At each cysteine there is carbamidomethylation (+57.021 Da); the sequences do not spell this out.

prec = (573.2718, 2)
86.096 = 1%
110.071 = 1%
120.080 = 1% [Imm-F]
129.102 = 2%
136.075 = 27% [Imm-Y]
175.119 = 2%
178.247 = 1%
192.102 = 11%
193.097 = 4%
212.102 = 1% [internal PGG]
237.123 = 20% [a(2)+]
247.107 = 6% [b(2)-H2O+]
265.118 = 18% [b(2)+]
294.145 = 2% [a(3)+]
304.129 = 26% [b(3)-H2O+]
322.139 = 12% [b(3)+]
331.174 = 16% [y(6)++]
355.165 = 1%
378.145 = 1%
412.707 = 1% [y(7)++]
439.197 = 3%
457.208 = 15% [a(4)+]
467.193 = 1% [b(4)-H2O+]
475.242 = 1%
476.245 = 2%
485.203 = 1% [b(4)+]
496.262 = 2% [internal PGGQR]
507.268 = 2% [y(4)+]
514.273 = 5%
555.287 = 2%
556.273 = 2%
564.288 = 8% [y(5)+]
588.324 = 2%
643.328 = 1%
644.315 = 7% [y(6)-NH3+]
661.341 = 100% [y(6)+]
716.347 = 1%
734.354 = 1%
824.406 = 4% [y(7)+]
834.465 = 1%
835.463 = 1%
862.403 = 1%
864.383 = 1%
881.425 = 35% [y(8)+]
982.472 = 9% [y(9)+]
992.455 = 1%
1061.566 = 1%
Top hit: YTGYPGGQRF
Estimated confidence: confident
Other contenders: none
Modified residues: none | Error: -1.0 ppm | Intensity explained: 86% | Backbone bonds with an ion: 6 of 9 | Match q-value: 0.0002 | Organism: Prevotella intermedia | Observed mass: 1144.529 Da | Residues whose order the peaks leave open: G7-F10

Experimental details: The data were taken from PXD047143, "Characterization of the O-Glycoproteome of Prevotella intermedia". Origin (species): Prevotella intermedia ATCC 25611 = DSM 20706. Sample details: strain: ATCC 25611. Proteolysis was carried out with trypsin. Mass spectrometer: Orbitrap Fusion Lumos.